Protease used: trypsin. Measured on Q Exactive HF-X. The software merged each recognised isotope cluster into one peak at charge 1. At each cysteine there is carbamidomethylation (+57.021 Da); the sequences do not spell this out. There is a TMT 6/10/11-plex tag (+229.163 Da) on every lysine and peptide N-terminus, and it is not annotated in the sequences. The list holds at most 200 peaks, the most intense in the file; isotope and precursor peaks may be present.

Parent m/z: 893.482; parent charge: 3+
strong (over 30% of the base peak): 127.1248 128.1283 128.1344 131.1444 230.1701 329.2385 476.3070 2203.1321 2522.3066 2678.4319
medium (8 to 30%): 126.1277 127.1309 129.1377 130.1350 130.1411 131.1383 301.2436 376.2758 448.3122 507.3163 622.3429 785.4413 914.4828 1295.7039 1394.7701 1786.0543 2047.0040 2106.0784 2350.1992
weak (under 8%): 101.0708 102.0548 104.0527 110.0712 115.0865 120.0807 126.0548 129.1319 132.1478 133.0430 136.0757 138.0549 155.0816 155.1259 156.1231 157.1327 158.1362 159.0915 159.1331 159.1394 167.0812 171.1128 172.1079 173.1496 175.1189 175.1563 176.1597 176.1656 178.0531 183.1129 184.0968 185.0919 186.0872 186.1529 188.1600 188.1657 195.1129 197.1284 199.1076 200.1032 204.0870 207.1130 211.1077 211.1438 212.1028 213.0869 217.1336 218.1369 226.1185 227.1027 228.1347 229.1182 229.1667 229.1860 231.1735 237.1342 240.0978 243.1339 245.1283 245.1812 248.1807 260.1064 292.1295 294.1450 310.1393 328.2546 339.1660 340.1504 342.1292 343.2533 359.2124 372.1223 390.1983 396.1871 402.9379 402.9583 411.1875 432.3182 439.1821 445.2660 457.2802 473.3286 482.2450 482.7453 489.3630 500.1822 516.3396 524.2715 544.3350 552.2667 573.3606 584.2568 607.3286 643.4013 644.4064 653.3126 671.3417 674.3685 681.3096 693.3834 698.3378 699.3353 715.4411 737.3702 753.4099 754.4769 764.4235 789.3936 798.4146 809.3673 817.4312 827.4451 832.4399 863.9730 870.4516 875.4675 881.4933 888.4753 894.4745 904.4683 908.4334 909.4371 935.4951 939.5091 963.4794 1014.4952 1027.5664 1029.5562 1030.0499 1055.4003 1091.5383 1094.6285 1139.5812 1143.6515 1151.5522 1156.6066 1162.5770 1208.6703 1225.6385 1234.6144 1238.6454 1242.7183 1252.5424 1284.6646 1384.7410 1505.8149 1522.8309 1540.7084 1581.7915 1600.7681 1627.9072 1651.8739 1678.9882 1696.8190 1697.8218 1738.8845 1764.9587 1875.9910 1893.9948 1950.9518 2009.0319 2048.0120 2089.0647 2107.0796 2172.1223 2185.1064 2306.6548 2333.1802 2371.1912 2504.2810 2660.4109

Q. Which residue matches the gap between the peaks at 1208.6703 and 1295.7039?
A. The gap is 87.0336, which matches serine (S), residue mass 87.0320.

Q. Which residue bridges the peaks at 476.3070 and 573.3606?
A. The peaks are 97.0536 apart, matching proline (P) with residue mass 97.0528.

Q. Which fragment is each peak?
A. [(376.2758, "y1 +K"), (507.3163, "y2 +M"), (622.3429, "y3 +D"), (737.3702, "y4 +D"), (1094.6285, "y5 +K"), (1208.6703, "y6 +N"), (1295.7039, "y7 +S"), (1394.7701, "y8 +V"), (1522.8309, "y9 +Q"), (1651.8739, "y10 +E"), (1764.9587, "y11 +I"), (1893.9948, "y12 +E"), (2009.0319, "y13 +D"), (2106.0784, "y14 +P"), (2203.1321, "y15 +P"), (2350.1992, "y16 +F"), (329.2385, "b1 +V"), (476.3070, "b2 +F"), (573.3606, "b3 +P"), (785.4413, "b5 +PD"), (914.4828, "b6 +E"), (1027.5664, "b7 +I"), (1156.6066, "b8 +E"), (1284.6646, "b9 +Q"), (2172.1223, "b15"), (1505.8149, "y9-NH3"), (753.4099, "y9-NH3^2"), (817.4312, "y10-H2O^2"), (1875.9910, "y12-H2O"), (2089.0647, "y14-NH3"), (2185.1064, "y15-H2O"), (2333.1802, "y16-NH3"), (301.2436, "a1"), (448.3122, "a2"), (2678.4319, "parent"), (185.0919, "internal PD-CO"), (195.1129, "internal PP"), (213.0869, "internal PD"), (217.1336, "internal FP-CO"), (228.1347, "internal QV"), (243.1339, "internal EI"), (245.1283, "internal FP"), (310.1393, "internal PPD"), (342.1292, "internal PDE"), (439.1821, "internal PPDE"), (552.2667, "internal PPDEI"), (584.2568, "internal PDEIE"), (674.3685, "internal SNKD"), (681.3096, "internal PPDEIE"), (101.0708, "imm Q"), (102.0548, "imm E"), (104.0527, "imm M"), (120.0807, "imm F"), (230.1701, "tag ion"), (126.1277, "reporter ion"), (127.1248, "reporter ion"), (127.1309, "reporter ion"), (128.1283, "reporter ion"), (128.1344, "reporter ion"), (129.1319, "reporter ion"), (129.1377, "reporter ion"), (130.1350, "reporter ion"), (130.1411, "reporter ion"), (131.1383, "reporter ion"), (131.1444, "reporter ion"), (132.1478, "reporter ion iso1"), (218.1369, "internal FP-CO iso1"), (231.1735, "tag ion iso1"), (2107.0796, "y14 iso1")]

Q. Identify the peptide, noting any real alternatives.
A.
  VFPPDEIEQVSNKDDMK [0.99]

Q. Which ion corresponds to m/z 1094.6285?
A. The identity of the m/z 1094.6285 peak is y5: the last 5 residues (KDDMK), charge 1+.

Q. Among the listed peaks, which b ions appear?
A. b1, b2, b3, b5, b6, b7, b8, b9 and b15.

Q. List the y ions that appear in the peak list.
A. y1, y2, y3, y4, y5, y6, y7, y8, y9, y10, y11, y12, y13, y14, y15 and y16.

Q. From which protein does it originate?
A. Mitochondrial carrier homolog 1 (MTCH1, Q9NZJ7), residues 172 to 188.